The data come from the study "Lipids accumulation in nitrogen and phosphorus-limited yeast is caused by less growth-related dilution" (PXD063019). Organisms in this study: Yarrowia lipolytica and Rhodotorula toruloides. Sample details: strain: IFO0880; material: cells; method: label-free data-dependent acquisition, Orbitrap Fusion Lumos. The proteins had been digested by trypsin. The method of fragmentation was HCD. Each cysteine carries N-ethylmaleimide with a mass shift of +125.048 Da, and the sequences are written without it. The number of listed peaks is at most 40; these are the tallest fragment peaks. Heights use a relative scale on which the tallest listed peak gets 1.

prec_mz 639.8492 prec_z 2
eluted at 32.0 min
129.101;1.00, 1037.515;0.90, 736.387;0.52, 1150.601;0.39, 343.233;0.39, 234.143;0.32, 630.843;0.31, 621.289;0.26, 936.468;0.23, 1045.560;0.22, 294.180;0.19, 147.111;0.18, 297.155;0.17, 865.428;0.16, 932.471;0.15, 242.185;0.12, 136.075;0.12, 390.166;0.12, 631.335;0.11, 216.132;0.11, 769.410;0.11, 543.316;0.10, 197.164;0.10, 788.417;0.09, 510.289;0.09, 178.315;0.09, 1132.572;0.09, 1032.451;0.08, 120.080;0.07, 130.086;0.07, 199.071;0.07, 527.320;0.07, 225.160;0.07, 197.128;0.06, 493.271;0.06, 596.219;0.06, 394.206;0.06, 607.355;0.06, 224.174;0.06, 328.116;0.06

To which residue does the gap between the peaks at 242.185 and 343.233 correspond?
Subtraction gives 101.048, which matches the residue mass of threonine (T) (101.048).

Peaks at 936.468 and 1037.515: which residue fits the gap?
The match is threonine (T): gap 101.047, residue mass 101.048.

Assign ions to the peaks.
{"y1-H2O+": 129.101, "y1-NH3+": 130.086, "imm Y": 136.075, "y1+": 147.111, "y2-H2O+": 216.132, "b2-H2O+": 224.174, "b2-NH3+": 225.160, "y2+": 234.143, "b2+": 242.185, "b3+": 343.233, "int. PEY": 390.166, "y4-NH3+": 493.271, "y4+": 510.289, "b5+": 543.316, "precursor-H2O++": 630.843, "precursor-NH3++": 631.335, "y6+": 736.387, "b7+": 769.410, "y7+": 865.428, "b8+": 932.471, "y8+": 936.468, "y9+": 1037.515, "b9+": 1045.560, "b10+": 1132.572, "y10+": 1150.601}

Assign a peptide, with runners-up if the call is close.
1) KLTAEPEYISK, probability 99%

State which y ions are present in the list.
y1, y2, y4, y6, y7, y8, y9 and y10.

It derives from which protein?
BY PROTMAP: gi|472586536|gb|EMS24055.1| ATP-dependent DNA helicase Hrp3 [Rhodosporidium toruloides NP11] gi|647397939|emb|CDR41387.1| RHTO0S06e01398g1_1 [Rhodosporidium toruloides] (FGENESH: predicted gene_2.58, A0A0K3C841, Rhodotorula toruloides), residues 494 to 504 (shared; other genes: 2).